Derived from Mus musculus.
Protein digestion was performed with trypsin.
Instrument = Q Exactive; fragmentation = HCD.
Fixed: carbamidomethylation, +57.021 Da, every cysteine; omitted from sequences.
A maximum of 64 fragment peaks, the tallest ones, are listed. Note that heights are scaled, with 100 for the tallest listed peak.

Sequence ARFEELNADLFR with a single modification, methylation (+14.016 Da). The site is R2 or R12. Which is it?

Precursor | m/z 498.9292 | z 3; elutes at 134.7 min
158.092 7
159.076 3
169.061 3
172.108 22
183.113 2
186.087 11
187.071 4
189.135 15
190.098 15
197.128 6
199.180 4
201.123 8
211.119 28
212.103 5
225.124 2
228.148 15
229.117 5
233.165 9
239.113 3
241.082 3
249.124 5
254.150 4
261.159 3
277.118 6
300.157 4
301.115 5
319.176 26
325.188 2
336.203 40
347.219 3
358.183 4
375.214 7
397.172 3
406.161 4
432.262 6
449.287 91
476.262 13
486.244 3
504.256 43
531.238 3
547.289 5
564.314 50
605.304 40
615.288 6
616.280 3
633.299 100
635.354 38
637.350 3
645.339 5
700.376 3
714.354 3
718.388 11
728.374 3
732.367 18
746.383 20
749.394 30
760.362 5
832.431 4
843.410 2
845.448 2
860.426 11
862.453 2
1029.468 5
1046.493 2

The site turns out to be R12: ARFEELNADLFR(me). There is a fit between y3 at 449.287, y4 at 564.314 and b5 at 633.299 and R12, and none between y3 at 449.287, y4 at 564.314 and b5 at 633.299 and R2.

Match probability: 0.90
Fragment ions:
189.135: y1
336.203: y2
449.287: y3
564.314: y4
635.354: y5
749.394: y6
228.148: b2
375.214: b3
504.256: b4
633.299: b5
746.383: b6
860.426: b7
1046.493: b9
172.108: y1-NH3
319.176: y2-NH3
432.262: y3-NH3
547.289: y4-NH3
732.367: y6-NH3
845.448: y7-NH3
211.119: b2-NH3
358.183: b3-NH3
486.244: b4-H2O
615.288: b5-H2O
728.374: b6-H2O
1029.468: b9-NH3
347.219: a3
476.262: a4
605.304: a5
718.388: a6
832.431: a7
158.092: internal NA-CO
159.076: internal AD-CO
186.087: internal NA
187.071: internal AD
201.123: internal DL-CO
229.117: internal DL
233.165: internal LF-CO
249.124: internal FE-CO
261.159: internal LF
277.118: internal FE
300.157: internal ADL
301.115: internal NAD
406.161: internal FEE